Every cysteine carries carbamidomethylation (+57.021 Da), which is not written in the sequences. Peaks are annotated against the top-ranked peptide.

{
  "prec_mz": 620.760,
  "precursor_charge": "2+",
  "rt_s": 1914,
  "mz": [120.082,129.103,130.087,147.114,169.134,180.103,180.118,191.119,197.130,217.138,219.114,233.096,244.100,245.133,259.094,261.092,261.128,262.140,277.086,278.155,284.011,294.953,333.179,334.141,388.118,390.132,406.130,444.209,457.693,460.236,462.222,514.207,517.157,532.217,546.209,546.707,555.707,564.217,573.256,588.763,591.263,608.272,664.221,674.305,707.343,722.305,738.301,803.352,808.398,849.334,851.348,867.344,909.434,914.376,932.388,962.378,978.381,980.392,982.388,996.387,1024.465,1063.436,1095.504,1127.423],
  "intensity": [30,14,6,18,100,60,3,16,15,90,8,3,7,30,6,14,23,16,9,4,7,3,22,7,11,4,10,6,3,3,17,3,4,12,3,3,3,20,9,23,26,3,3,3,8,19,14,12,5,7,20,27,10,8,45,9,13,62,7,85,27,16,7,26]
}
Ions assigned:
129.10  y1-18
130.09  y1-17
147.11  y1
217.14  a2
245.13  b2
262.14  y2
333.18  y3
388.12  int. EEM(ox)-18
390.13  int. MEE
406.13  int. EEM(ox)
444.21  y4-18
462.22  y4
532.22  y9-64^2
555.71  y9-17^2
564.22  y9^2
573.26  y5-18
588.76  parent-64^2
591.26  y5
674.31  y6-64
738.30  y6
849.33  y7-18
867.34  y7
932.39  y8-64
978.38  y8-18
996.39  y8
1063.44  y9-64
1127.42  y9
Rank 1: LMEEM(ox)EEADK
Confidence in the match: low
Other possibilities: LM(ox)EEMEEADK - low
These differ only in where the modification sits.
Observed mass: 1239.505 Da

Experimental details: Sample source (organism): Homo sapiens. enzyme=trypsin. Precursor fragmentation: HCD.